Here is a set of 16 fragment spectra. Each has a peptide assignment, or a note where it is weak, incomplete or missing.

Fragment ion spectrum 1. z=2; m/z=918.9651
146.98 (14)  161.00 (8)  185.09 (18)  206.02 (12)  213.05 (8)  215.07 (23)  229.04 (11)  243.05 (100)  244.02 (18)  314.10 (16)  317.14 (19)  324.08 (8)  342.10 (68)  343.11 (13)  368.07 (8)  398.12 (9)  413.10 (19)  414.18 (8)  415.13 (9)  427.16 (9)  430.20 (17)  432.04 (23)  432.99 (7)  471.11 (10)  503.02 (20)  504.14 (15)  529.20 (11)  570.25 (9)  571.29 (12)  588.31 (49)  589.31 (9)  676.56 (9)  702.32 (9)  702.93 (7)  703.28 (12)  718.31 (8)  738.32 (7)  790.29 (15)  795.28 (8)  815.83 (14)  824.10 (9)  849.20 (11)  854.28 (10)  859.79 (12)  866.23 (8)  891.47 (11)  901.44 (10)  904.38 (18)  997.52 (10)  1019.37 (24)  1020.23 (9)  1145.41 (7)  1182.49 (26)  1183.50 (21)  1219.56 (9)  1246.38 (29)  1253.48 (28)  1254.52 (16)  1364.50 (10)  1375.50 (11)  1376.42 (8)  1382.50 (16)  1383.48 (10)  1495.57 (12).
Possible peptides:
1. IEVIEAYDNSN[Deamidated]GTLGIK (0.95)
Calculated mass: 1835.9153 Da
Cleavages seen: 13 of 16
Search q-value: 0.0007
From protein: Hemolysin-type calcium-binding region (Tery_0419, Q119E3)
Residues: 562-578
Stretches of unproven order: I1-E2, G12-T13, G15-I16
Peak assignments: b2 = 243.05, b3 = 342.10, y6 = 588.31, y12 = 1253.48, y11 = 1182.49, y10 = 1019.37, a2 = 215.07, y11 M+1 = 1183.50, y3 = 317.14, y4-NH3 = 413.10, y9 = 904.38, y4 = 430.20, y12 M+1 = 1254.52, y13 = 1382.50, a3 = 314.10, y8 = 790.29, y1 = 146.98, y7 = 703.28, y14 = 1495.57, y6-NH3 = 571.29, y13-H2O = 1364.50, y13 M+1 = 1383.48, y10 M+1 = 1020.23, a4 = 427.16, y6 M+1 = 589.31, y6-H2O = 570.25, b3-H2O = 324.08

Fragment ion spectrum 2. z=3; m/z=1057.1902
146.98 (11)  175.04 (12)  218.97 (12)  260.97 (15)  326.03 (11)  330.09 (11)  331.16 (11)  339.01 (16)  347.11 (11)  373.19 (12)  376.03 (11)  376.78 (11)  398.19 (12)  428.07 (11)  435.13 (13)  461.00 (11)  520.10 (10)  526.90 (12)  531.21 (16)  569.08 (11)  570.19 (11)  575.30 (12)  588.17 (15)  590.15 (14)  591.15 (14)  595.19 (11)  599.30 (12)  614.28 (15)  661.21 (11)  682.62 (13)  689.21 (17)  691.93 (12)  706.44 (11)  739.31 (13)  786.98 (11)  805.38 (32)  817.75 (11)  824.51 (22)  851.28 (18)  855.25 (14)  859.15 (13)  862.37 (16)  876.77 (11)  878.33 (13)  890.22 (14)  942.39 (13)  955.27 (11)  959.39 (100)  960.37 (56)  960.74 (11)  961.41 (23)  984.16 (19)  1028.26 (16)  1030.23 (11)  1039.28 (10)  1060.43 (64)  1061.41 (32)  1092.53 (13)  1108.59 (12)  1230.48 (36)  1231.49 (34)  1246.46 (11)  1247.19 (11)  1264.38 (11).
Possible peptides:
1. VYNAEELASGETVLFAAC[Propionamide]GITPGTLMEGVR (0.35)
2. something else (0.65)
Peak assignments: y9 = 959.39, y10 = 1060.43, y9 M+1 = 960.37, y12 = 1230.48, y12 M+1 = 1231.49, y7 = 805.38, y10 M+1 = 1061.41, b6-NH3 = 689.21, y8 = 862.37, y5 = 591.15, b8 = 890.22, y9-NH3 = 942.39, y1 = 175.04, b12 = 1264.38, y3 = 331.16, b12-H2O = 1246.46

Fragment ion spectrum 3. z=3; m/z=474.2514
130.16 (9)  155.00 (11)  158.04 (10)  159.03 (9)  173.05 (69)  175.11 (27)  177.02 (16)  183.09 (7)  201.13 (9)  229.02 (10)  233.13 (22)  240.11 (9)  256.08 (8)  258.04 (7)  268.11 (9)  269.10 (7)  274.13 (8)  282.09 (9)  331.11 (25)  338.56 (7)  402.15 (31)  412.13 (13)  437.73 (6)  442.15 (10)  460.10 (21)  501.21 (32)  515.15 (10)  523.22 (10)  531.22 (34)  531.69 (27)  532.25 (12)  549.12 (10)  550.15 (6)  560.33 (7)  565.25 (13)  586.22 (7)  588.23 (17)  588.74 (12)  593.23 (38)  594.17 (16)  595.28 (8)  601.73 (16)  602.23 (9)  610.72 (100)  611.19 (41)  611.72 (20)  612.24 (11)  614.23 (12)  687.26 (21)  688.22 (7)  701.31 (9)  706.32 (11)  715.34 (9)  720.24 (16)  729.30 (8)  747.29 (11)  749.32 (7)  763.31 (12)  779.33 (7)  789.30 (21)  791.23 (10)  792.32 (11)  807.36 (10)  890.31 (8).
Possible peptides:
1. SLGTPIEAVAEGVR + a sodium ion in place of a proton (+21.982 Da) (site open) (0.90)
From protein: Phycobilisome protein (Tery_3650, Q10YG0)
Residues: 118-131
Peak assignments: y12++ = 610.72, a2 = 173.05, y5 = 531.22, y1 = 175.11, y10++ = 531.69, y3 = 331.11, y4 = 460.10, b7 = 720.24, b12-H2O++ = 565.25, y1-NH3 = 158.04, b8 = 791.23, y4-H2O = 442.15, b2 = 201.13, b3-H2O = 240.11, y7 = 701.31, b9 = 890.31, y2 = 274.13, y2-H2O = 256.08, b2-H2O = 183.09, b3 = 258.04

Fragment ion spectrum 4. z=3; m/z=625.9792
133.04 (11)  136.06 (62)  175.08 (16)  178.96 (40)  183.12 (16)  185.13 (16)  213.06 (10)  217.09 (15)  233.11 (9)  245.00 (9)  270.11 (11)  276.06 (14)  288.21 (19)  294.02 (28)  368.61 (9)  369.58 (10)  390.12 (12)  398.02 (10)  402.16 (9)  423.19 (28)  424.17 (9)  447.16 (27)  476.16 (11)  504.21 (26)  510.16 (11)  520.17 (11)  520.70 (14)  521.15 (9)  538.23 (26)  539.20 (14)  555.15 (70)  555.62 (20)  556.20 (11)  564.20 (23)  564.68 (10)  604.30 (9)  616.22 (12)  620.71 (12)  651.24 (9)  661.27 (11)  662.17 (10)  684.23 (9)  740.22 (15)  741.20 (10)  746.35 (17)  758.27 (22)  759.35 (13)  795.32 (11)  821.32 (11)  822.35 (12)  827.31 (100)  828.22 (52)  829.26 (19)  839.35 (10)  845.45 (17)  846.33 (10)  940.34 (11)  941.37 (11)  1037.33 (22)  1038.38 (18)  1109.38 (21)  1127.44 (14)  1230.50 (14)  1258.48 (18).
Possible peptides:
1. PFVGHLSTPISDSDFTR (0.98)
Calculated mass: 1874.9163 Da
Cleavages seen: 10 of 16
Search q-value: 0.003
From protein: Photosystem I reaction center subunit XI (psaL, Q116L4)
Residues: 17-33
Peptide ends: one end was not made by the enzyme
Stretches of unproven order: P1-F2, V3-L6, D12-D14
Peak assignments: y7 = 827.31, y7 M+1 = 828.22, y3 = 423.19, y4 or b5 = 538.23, y9 = 1037.33, y1 = 175.08, y6 = 740.22, a2 = 217.09, y2 = 276.06, y4-H2O or b5-H2O = 520.17, y8 = 940.34, b8 = 839.35, b7++ = 369.58, b2 = 245.00, y3 M+1 = 424.17, b6 = 651.24

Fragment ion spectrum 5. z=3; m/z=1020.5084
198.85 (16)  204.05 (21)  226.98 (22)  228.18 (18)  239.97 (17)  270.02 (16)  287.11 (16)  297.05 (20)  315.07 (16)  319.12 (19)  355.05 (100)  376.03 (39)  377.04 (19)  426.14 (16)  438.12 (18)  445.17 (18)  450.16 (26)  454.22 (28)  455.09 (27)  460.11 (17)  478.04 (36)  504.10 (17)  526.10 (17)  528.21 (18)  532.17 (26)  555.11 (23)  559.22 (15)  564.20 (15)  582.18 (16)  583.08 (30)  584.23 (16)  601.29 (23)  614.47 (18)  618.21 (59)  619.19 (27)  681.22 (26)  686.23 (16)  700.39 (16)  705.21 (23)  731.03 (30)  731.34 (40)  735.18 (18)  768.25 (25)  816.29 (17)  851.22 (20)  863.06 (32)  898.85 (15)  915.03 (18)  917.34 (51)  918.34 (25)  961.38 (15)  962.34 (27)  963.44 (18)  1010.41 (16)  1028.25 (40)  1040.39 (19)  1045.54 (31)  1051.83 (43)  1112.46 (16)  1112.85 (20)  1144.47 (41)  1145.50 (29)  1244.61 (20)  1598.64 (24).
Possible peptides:
1. VTNYVQEQITNATPEQVVQWINQGN[Deamidated]GK (0.98)
Calculated mass: 3058.4996 Da
Cleavages seen: 14 of 26
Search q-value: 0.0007
From protein: 3'(2'),5'-bisphosphate nucleotidase (Tery_1792, Q114M3)
Residues: 85-111
Stretches of unproven order: V1-N3, V5-Q6, E7-Q8, I9-E15, Q16-V17, G26-K27
Peak assignments: y6 = 618.21, y8 = 917.34, y10 = 1144.47, y7 = 731.34, y4 = 376.03, b4 = 478.04, y9 = 1045.54, y10 M+1 = 1145.50, b8 = 962.34, y6 M+1 = 619.19, y8 M+1 = 918.34, b6 = 705.21, y2 = 204.05, b3-H2O = 297.05, y3 = 319.12, b8 M+1 = 963.44, b7-H2O = 816.29, y5 = 504.10, b4-H2O = 460.11, b3 = 315.07, a3 = 287.11, y12++ = 686.23, b5-H2O = 559.22

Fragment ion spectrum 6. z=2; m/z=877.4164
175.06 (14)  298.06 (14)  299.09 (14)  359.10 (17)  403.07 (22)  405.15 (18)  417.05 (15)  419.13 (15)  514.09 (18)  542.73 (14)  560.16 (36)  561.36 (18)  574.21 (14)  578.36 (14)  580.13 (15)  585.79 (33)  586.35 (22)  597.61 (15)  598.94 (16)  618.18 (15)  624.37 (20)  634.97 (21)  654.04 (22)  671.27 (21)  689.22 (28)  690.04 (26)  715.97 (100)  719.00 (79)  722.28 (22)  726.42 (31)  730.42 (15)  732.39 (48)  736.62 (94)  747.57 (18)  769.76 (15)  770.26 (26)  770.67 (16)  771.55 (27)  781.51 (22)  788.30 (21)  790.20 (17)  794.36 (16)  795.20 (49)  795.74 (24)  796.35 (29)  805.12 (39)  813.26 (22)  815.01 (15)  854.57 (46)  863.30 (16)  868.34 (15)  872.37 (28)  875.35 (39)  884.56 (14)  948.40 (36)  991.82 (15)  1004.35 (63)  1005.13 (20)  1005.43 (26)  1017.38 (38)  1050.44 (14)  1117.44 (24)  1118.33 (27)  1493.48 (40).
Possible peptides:
1. YPSSSDLESVQ[Deamidated]GSLQR (0.65)
2. YPSSSDLESVQGSLQ[Deamidated]R (0.30)
These differ only in where the modification sits.
From protein: Phycobilisome protein (Tery_0983, Q117G1)
Residues: 18-33
Peak assignments for the leading candidate: y9 = 1004.35, y14 = 1493.48, y8 = 875.35, y5 = 560.16, y6 = 689.22, y7-H2O = 770.26, y15++ = 795.74, y10 = 1117.44, a7 = 722.28, y7 = 788.30, y6-H2O = 671.27, p-H2O++ = 868.34, b4-H2O = 417.05, y1 = 175.06

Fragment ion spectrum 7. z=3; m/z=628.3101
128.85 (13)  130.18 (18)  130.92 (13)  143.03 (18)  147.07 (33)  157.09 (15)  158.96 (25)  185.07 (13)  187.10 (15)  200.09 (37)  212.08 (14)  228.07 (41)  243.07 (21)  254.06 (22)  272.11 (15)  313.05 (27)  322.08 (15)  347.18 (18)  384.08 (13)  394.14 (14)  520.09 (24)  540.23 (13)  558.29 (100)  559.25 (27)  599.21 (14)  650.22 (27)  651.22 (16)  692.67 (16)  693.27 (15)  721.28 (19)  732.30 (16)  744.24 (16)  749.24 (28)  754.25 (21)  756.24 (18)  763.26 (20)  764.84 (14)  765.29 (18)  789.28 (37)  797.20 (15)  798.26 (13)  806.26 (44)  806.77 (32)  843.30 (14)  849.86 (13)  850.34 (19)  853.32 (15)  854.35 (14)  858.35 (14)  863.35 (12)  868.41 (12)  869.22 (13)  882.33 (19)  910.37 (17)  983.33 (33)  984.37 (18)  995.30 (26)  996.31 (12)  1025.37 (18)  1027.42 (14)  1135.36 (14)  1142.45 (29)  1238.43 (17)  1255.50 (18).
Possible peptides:
1. GTINLELFDNDAPNTVK plus a sodium ion in place of a proton (+21.982 Da), site not determined (0.90)
From protein: Peptidyl-prolyl cis-trans isomerase (Tery_0301, Q119P4)
Residues: 11-27
Peak assignments: y5 = 558.29, y14++ = 806.26, y2-H2O = 228.07, y1 = 147.07, y13++ = 749.24, b6 = 650.22, y5 M+1 = 559.25, b2 = 158.96, b3-H2O = 254.06, b7 = 763.26, b9 = 1025.37, y3 = 347.18, b8 = 910.37, y7 = 744.24, y12++ = 692.67, b3 = 272.11, y8 = 858.35, a2 = 130.92, y5-H2O = 540.23, y15++ = 863.35

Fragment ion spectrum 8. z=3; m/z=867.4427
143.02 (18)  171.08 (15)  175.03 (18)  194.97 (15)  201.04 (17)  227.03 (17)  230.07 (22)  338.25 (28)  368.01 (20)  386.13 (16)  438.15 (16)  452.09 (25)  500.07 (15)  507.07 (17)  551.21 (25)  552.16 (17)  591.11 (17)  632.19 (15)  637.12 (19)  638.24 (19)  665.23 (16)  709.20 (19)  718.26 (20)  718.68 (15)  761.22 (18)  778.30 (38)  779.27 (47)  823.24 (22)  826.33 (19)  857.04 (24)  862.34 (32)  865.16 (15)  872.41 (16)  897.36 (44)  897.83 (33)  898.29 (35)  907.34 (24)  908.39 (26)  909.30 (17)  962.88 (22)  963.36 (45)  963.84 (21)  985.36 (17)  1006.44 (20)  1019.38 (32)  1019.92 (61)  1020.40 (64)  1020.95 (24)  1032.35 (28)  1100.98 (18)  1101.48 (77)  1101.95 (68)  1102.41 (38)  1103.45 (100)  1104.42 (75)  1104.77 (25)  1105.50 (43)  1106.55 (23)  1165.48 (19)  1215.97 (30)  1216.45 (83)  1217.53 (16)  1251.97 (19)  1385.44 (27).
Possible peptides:
1. VATQYLMAAIQGDLPVENLVNYR plus a sodium ion in place of a proton (+21.982 Da), site not determined (0.90)
From protein: Transketolase-like (Tery_0721, Q118C1)
Residues: 98-120
Peak assignments: y9 = 1103.45, y10 = 1216.45, y19++ = 1101.48, y9 M+1 = 1104.42, y18++ = 1019.92, a7 = 779.27, y17++ = 963.36, y16++ = 897.36, y6 = 778.30, y15++ = 862.34, y21++ = 1215.97, y4 = 551.21, y3 = 452.09, y7 = 907.34, y8 = 1006.44, y20++ = 1165.48, y14++ = 826.33, y1 = 175.03, a2 = 143.02, y10 M+1 = 1217.53, b2 = 171.08

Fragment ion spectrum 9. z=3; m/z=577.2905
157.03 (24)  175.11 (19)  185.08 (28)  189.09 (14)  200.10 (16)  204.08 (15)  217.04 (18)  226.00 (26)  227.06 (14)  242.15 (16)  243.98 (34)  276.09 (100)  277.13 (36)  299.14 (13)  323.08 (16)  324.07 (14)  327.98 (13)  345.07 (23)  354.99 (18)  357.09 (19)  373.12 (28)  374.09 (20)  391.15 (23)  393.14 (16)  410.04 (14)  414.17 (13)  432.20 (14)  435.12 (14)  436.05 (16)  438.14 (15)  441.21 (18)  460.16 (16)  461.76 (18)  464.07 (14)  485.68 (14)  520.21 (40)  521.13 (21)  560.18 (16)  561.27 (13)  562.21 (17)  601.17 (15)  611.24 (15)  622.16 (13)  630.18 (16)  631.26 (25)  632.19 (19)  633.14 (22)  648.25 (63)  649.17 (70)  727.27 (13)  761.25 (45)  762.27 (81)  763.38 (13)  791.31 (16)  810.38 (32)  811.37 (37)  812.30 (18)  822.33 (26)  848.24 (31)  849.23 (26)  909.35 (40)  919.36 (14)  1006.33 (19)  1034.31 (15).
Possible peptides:
1. AIAQVGAISAGN[Deamidated]DEEVGK (0.70)
2. something else (0.30)
Peak assignments: b9 = 811.37, y8 = 848.24, b2 = 185.08, a2 = 157.03, y10 = 1006.33, b9 M+1 = 812.30, y7 = 791.31, y11++ = 560.18, y9++ = 460.16, b7 = 611.24, y2 = 204.08, y4 = 432.20, y9 = 919.36, y4-H2O = 414.17

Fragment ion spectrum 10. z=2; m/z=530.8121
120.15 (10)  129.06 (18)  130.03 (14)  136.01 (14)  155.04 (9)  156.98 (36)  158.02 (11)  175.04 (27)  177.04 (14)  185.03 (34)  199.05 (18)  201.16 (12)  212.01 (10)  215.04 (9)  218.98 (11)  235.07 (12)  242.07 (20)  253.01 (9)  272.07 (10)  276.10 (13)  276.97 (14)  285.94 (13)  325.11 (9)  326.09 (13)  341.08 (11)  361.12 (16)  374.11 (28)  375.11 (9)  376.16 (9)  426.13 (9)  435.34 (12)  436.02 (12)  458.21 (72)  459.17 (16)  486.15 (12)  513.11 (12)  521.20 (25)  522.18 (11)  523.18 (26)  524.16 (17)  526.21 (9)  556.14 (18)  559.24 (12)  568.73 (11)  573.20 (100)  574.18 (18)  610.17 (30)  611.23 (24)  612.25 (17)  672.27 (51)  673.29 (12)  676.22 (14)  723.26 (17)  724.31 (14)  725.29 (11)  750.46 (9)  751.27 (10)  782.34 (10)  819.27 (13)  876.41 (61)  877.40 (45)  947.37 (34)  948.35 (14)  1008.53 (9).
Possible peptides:
1. LAGFVN[Deamidated]GLLR (0.95)
Calculated mass: 1059.6077 Da
Cleavages seen: 7 of 9
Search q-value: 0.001
From protein: 16S rRNA (cytosine(967)-C(5))-methyltransferase (Tery_0744, Q118A0)
Residues: 115-124
Stretches of unproven order: G7-L9
Peak assignments: y5 = 573.20, y4 = 458.21, y8 = 876.41, y6 = 672.27, a2 or y1-H2O = 156.98, y9 = 947.37, b2 = 185.03, y1 = 175.04, b3 = 242.07, y5 M+1 = 574.18, y4 M+1 = 459.17, a4 = 361.12, y9 M+1 = 948.35, y7 = 819.27, y6 M+1 = 673.29

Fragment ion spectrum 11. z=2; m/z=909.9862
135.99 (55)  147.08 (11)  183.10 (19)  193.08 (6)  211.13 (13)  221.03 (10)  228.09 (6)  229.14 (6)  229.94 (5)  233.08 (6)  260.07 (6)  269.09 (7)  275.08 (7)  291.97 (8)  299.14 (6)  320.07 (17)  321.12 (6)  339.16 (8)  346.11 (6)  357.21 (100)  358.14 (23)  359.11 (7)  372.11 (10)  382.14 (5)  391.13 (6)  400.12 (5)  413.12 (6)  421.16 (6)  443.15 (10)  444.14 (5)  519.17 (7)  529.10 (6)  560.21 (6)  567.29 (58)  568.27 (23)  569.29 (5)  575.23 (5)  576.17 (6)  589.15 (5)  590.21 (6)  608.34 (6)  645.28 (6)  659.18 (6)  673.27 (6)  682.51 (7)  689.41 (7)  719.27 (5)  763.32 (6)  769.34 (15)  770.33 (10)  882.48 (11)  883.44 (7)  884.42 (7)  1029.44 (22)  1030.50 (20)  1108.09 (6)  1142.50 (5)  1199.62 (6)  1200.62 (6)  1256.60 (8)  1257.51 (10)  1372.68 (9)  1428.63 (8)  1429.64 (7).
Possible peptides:
1. VGYAGN[Deamidated]GGIFLSDPIPLK (0.90)
Calculated mass: 1817.9564 Da
Cleavages seen: 12 of 17
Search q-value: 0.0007
From protein: Glycosyl transferase, family 9 (Tery_0610, Q118M0)
Residues: 105-122
Stretches of unproven order: V1-Y3, G5-N6, S12-D13, P14-I15
Peak assignments: y3 = 357.21, y5 = 567.29, immonium Y = 135.99, y5 M+1 = 568.27, y3 M+1 = 358.14, y9 = 1029.44, b3 = 320.07, y7 = 769.34, y8 = 882.48, y1 = 147.08, y7 M+1 = 770.33, y12 = 1256.60, y3-H2O = 339.16, y14 = 1428.63, y14 M+1 = 1429.64, y8 M+1 = 883.44, y11 = 1199.62, b4 = 391.13, y2 = 260.07, b8-H2O = 659.18, y11 M+1 = 1200.62, y10 = 1142.50

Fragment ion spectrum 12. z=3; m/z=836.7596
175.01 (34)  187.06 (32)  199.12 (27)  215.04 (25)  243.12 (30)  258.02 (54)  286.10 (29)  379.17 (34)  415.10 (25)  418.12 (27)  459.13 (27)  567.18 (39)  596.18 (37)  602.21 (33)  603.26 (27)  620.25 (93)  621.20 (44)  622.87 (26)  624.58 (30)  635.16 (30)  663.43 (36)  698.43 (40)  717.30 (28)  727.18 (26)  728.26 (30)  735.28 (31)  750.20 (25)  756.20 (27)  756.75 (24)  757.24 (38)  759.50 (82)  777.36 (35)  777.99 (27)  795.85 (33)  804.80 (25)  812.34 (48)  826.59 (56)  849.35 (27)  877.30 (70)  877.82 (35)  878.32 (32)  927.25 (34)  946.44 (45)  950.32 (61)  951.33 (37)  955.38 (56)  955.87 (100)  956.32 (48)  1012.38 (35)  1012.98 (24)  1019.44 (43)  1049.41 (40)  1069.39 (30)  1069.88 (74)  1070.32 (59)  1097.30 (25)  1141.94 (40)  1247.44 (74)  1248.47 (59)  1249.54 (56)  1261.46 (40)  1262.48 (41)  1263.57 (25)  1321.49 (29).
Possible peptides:
1. ADALDLGVIELEPTVTNDQIGFR + a sodium ion in place of a proton (+21.982 Da) (site open) (0.90)
From protein: Peptidase-like (Tery_1892, Q114C6)
Residues: 7-29
Peak assignments: y17++ = 955.87, y5 = 620.25, y19++ = 1069.88, y11 = 1247.44, y15++ = 877.30, y8 = 950.32, y11 M+1 = 1248.47, b3 = 258.02, y5 M+1 = 621.20, b12 = 1261.46, y9 = 1049.41, y8 M+1 = 951.33, y18++ = 1012.38, y1 = 175.01, y16++ = 927.25, y3 = 379.17, y5-H2O = 602.21, b2 = 187.06, y6 = 735.28, y11++ = 624.58, y6-H2O = 717.30, y7 = 849.35, y13++ = 756.20, a8 = 727.18

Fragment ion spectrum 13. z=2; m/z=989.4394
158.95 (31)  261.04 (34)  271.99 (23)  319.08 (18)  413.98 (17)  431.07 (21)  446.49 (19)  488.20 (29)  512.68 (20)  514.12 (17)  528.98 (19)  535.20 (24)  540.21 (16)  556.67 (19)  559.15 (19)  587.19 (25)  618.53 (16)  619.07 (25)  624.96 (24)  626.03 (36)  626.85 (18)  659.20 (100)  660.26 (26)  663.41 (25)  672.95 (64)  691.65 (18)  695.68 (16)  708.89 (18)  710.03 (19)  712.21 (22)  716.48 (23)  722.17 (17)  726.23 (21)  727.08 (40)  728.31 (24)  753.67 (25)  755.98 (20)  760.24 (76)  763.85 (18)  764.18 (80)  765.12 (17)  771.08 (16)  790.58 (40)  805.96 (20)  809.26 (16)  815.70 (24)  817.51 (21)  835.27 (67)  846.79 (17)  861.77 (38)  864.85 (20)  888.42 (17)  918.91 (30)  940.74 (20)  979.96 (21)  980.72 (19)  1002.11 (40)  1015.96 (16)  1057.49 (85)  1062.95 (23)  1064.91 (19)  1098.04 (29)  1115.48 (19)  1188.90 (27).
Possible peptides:
1. N[Deamidated]GEWVDENSSVTPATEGGK (0.45)
2. something else (0.55)
Peak assignments: y7 = 659.20, y8 = 760.24, y3 = 261.04, immonium W = 158.95, b4 = 488.20, y7 M+1 = 660.26, b5 = 587.19, a5 = 559.15

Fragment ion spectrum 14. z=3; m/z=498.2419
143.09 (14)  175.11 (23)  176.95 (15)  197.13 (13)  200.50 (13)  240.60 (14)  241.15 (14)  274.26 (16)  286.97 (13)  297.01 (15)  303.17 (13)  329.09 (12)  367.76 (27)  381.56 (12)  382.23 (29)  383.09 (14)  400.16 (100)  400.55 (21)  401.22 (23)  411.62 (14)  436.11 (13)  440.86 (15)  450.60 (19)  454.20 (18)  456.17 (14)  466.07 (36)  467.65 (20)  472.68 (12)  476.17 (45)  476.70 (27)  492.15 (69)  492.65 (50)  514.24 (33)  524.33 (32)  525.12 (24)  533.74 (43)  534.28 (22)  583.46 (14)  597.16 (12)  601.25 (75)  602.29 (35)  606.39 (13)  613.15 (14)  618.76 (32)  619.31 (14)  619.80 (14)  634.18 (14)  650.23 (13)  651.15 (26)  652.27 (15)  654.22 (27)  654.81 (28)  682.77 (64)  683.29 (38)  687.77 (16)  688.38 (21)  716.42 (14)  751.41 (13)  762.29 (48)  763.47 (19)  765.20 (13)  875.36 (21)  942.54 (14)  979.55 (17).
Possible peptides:
1. QGAGIDSQISNPGAR, carrying a sodium ion in place of a proton (+21.982 Da) at an undetermined site (0.90)
Peak assignments: y4 = 400.16, y6 = 601.25, p-H2O+++ = 492.15, y14++ = 682.77, y10++ = 533.74, y6 M+1 = 602.29, y5 = 514.24, y12++ = 618.76, y4-H2O = 382.23, y13++ = 654.81, b7 = 651.15, y1 = 175.11, b10 = 979.55, y3 = 303.17

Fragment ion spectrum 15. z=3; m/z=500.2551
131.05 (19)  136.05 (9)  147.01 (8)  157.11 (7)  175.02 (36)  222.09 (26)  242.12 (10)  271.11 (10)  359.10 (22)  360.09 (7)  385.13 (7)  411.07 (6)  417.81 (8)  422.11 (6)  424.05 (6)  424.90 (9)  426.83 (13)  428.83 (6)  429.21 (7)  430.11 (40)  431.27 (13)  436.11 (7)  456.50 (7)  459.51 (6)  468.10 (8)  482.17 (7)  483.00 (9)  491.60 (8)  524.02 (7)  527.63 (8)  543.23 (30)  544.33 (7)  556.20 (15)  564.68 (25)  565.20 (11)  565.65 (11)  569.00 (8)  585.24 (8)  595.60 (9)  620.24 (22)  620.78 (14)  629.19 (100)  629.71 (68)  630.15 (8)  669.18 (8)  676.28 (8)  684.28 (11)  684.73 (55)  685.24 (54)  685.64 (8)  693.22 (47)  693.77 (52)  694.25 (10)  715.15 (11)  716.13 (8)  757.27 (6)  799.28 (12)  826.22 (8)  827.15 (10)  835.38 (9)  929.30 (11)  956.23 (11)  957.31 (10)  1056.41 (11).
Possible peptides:
1. LQEEFSAELAALR + a sodium ion in place of a proton (+21.982 Da) (site open) (0.90)
From protein: Carbohydrate-selective porin OprB (Tery_4465, Q10WC2)
Residues: 169-181
Peak assignments: y11++ = 629.19, y12++ = 693.77, y4 = 430.11, y1 = 175.02, y5 = 543.23, y10++ = 564.68, y11-H2O++ = 620.24, y3 = 359.10, y10-NH3++ or y10-H2O++ = 556.20, y8++ = 426.83, y4 M+1 = 431.27, b8 = 956.23, y12-H2O++ = 684.28, b2 = 242.12, y2-NH3 = 271.11, b4-NH3 = 483.00, y8-H2O++ = 417.81, y6-H2O = 676.28, b4-H2O = 482.17, y5 M+1 = 544.33, y3 M+1 = 360.09

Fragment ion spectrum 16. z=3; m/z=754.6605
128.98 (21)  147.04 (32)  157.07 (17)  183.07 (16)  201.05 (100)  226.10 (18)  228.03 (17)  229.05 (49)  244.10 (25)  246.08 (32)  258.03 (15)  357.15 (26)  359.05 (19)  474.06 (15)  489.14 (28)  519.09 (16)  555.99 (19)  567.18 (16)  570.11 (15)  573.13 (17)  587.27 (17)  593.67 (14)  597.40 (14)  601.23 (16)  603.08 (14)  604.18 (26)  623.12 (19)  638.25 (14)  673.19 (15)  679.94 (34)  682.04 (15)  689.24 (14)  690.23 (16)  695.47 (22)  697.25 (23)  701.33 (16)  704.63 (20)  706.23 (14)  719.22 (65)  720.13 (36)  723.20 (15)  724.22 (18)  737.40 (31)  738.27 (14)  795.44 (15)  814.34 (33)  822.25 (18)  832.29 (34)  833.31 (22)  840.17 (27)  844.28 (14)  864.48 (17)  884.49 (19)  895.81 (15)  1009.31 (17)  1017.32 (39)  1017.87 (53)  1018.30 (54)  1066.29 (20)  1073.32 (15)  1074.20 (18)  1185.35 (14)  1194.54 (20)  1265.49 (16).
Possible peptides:
1. VESGTVDQDDQSFLDDDQVK + a sodium ion in place of a proton (+21.982 Da) (site open) (0.90)
From protein: Ferredoxin (2Fe-2S) (Tery_0914, Q117L1)
Residues: 52-71
Peak assignments: a2 = 201.05, y6 = 719.22, y18++ = 1017.87, b2 = 229.05, y6 M+1 = 720.13, y7 = 832.29, y7-H2O = 814.34, y1 = 147.04, y2 = 246.08, y4 = 489.14, y5 = 604.18, y3-NH3 = 357.15, y7 M+1 = 833.31, y1-H2O = 128.98, y9 = 1066.29, y10 = 1194.54, y12++ = 724.22, b6 = 573.13, y2-H2O = 228.03, b5 = 474.06

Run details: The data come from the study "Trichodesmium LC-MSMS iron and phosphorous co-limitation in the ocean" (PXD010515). The biological source of the sample is Trichodesmium erythraeum IMS101. Sample details: strain: IMS101. Protease for the digest: trypsin. Which instrument? Orbitrap Fusion. Fragment masses are of low resolution, good to about 0.5 m/z.